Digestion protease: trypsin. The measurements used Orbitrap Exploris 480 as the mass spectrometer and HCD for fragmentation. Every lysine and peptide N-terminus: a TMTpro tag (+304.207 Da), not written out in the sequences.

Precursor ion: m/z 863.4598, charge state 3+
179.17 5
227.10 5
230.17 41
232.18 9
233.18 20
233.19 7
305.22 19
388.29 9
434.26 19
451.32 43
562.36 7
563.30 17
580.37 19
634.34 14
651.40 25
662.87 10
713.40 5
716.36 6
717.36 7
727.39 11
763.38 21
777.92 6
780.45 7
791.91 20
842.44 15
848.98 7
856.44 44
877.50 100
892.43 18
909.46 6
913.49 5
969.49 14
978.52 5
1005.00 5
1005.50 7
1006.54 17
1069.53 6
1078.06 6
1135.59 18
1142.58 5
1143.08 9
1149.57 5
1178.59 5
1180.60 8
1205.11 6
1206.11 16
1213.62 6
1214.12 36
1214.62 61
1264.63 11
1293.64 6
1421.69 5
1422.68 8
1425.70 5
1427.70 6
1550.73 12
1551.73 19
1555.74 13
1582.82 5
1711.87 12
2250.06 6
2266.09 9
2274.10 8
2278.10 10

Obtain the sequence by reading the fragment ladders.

In neutral form, the 3+ precursor at m/z 863.4598 has a mass of 2587.358 Da.

y ladder as read from the C-terminus, with water plus a proton (19.018) as the base:
y1 451.32: +432.30 = K(+304.21)
y2 580.37: +129.05 = E
y3 651.40: +71.03 = A
y4 780.45: +129.05 = E
y5 877.50: +97.05 = P
y6 1006.54: +129.04 = E
y7 1135.59: +129.05 = E
y8 1264.63: +129.04 = E
What is left from the last y ion to MH+: 1323.73 = an unassigned stretch

b series, N-terminal residue first, counted from a proton (1.007):
b1 434.26: +433.25 = E with the terminal +304.21
b2 563.30: +129.04 = E
b3 634.34: +71.04 = A
b4 763.38: +129.04 = E
b5 892.43: +129.05 = E
b 1582.82: +690.39 = an unassigned stretch
b 1711.87: +129.05 = E

From b 892.43, y 1264.63 and the neutral mass: 432.31 = K(+304.21)

Peptide matched to the spectrum: EEAEEKEEEPEAEK, computed mass 2587.332 Da.

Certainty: 99%
Fragment ions:
| m/z | ion |
|---|---|
| 227.10 | int(EP) |
| 305.22 | whole tag |
| 434.26 | b1 |
| 451.32 | y1 |
| 562.36 | y2-H2O |
| 563.30 | b2 |
| 580.37 | y2 |
| 634.34 | b3 |
| 651.40 | y3 |
| 662.87 | b6++ |
| 727.39 | b7++ |
| 763.38 | b4 |
| 780.45 | y4 |
| 791.91 | b8++ |
| 848.98 | y9++ |
| 856.44 | b9++ |
| 877.50 | y5 |
| 892.43 | b5 |
| 913.49 | y10++ |
| 969.49 | b11++ |
| 1005.00 | b12++ |
| 1005.50 | b12++ 13C |
| 1006.54 | y6 |
| 1069.53 | b13++ |
| 1078.06 | y13++ |
| 1135.59 | y7 |
| 1264.63 | y8 |
| 1582.82 | b8 |
| 1711.87 | b9 |